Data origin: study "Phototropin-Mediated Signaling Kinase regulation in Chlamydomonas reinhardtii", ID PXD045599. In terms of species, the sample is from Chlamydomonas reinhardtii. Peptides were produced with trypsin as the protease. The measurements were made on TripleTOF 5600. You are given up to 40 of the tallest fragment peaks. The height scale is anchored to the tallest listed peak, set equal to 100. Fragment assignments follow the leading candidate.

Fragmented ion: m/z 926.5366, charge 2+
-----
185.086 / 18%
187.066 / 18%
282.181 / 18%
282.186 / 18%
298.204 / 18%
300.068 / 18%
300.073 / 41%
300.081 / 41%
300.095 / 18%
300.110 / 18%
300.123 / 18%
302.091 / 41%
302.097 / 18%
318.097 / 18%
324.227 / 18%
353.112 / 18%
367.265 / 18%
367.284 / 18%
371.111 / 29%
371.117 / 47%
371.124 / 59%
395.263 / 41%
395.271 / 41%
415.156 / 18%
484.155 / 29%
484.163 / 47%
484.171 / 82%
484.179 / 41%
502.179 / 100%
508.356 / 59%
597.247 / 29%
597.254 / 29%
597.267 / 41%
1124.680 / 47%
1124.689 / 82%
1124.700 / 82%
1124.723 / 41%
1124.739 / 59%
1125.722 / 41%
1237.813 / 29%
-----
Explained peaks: 1124.689: y10+ | 300.123: b3+ +[Acetyl]-AAD | 502.179: b5+ +DS | 484.171: b5-H2O+ | 597.254: b6-H2O+ | 282.181: int(PIA) | 302.097: int(ADD) | 324.227: int(LLP) | 395.263: int(LPIA)
Sequence: [Acetyl]-AADDSLLPIAILIDELK
Estimated confidence: about even
Measured neutral mass: 1851.059 Da